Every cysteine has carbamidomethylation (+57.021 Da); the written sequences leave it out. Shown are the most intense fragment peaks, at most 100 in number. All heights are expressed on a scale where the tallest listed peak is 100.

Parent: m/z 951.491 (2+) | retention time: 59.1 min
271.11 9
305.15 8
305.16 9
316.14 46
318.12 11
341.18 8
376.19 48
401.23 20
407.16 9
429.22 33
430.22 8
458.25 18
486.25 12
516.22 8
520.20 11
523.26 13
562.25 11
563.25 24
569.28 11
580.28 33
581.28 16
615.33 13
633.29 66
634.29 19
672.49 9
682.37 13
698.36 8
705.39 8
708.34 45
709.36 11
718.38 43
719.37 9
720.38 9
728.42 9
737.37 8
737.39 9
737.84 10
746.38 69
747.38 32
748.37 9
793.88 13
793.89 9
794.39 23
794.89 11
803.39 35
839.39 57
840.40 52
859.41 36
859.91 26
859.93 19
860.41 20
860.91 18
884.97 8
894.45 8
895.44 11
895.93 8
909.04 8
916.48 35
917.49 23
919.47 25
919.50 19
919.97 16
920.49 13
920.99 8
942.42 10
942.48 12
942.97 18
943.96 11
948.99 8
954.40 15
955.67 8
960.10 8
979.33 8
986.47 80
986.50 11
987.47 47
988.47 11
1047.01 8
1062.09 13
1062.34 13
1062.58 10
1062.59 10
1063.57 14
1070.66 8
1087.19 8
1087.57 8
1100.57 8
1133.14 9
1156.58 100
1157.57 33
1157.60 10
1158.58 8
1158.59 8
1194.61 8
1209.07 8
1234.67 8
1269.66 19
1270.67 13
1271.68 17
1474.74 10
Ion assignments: 305.16: y3, 376.19: y4, 523.26: y5, 580.28: y6, 708.34: y7, 839.39: y8, 986.47: y9, 1156.58: y11, 1269.66: y12, 737.39: y14++, 793.88: y15++, 859.41: y16++, 316.14: b3, 429.22: b4, 486.25: b5, 633.29: b6, 746.38: b7, 803.39: b8, 916.48: b9, 1063.57: b10, 1194.61: b11, 562.25: y6-H2O, 563.25: y6-NH3, 615.33: b6-H2O, 401.23: a4, 458.25: a5, 718.38: a7, 728.42: b7-H2O or y14-H2O++, 942.48: precursor-H2O++, 430.22: b4 isotope, 581.28: y6 isotope, 634.29: b6 isotope, 709.36: y7 isotope, 747.38: b7 isotope, 917.49: b9 isotope, 1157.57: y11 isotope, 1270.67: y12 isotope
Putative IDs:
- LAMLGM[+15.9949]LGLFMQGFATGK (0.99)
Modified residues: oxidation on M6
Calculated monoisotopic mass: 1900.9613 Da
Protein: Chloroplast light-harvesting complex II protein Lhcbm3 (A4QPH9)
Position in protein: 42-59
Measured neutral mass: 1900.967 Da

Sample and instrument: The biological material was derived from Euglena gracilis. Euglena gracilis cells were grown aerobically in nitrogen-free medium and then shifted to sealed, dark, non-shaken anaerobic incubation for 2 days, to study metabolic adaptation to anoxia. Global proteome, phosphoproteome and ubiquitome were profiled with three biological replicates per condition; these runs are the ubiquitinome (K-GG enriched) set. Sample details: strain: NIES-48; material: cells; treatment: anaerobic (sealed, dark, no shaking, 2 days); medium: nitrogen-free modified Cramer-Myers medium pH 3.5; extract: K-epsilon-GG ubiquitin remnant peptide enrichment; method: timsTOF HT, 60 min gradient, DDA. Digestion enzyme: trypsin. Fragment masses are of low resolution, good to about 0.5 m/z.